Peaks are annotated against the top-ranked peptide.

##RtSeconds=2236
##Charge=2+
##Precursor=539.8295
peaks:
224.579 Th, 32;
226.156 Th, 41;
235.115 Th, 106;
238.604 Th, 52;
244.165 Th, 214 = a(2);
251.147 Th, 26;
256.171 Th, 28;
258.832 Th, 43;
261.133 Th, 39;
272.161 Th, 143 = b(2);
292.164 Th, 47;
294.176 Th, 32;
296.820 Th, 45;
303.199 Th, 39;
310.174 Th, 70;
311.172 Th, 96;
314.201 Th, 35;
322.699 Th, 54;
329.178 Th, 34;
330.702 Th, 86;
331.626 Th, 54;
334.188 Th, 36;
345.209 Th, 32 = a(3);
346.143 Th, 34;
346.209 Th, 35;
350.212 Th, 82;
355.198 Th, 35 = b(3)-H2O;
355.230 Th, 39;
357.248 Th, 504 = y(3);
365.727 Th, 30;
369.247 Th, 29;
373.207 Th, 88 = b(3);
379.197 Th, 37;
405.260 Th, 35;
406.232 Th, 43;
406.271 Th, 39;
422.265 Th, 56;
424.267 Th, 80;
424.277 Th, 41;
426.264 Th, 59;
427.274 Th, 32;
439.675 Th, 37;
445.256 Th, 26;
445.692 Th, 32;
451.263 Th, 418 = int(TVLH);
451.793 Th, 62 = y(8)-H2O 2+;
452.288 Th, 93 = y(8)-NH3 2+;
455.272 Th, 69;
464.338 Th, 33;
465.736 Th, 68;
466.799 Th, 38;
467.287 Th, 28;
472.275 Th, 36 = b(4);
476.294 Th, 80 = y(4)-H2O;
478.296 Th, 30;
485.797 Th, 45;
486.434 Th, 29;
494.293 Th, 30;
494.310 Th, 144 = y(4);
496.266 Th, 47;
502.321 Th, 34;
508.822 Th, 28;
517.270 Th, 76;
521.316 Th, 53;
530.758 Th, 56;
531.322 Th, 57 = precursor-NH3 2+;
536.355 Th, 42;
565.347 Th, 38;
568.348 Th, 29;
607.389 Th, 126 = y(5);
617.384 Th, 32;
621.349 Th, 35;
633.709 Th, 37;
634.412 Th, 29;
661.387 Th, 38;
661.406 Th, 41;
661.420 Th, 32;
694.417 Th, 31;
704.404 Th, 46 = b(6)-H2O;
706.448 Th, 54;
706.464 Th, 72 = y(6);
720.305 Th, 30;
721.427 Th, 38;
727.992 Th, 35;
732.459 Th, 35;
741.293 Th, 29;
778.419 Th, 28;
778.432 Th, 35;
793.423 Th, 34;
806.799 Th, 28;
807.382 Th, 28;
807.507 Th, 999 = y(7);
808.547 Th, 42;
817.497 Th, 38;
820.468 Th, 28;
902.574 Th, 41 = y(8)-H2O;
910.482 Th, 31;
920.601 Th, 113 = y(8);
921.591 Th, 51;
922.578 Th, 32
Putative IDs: {"[+57.0215]-TLTVLHPLK": 0.80, "another sequence or form": 0.20}
Neutral mass: 1077.644 Da

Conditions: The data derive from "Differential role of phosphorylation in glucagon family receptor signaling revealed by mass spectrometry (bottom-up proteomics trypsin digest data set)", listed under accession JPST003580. Source organism: Homo sapiens. Recorded for this sample: strain: FreeStyle 293-F; material: cells; treatment: vehicle (DMSO); time: 10 min. Proteolysis: trypsin.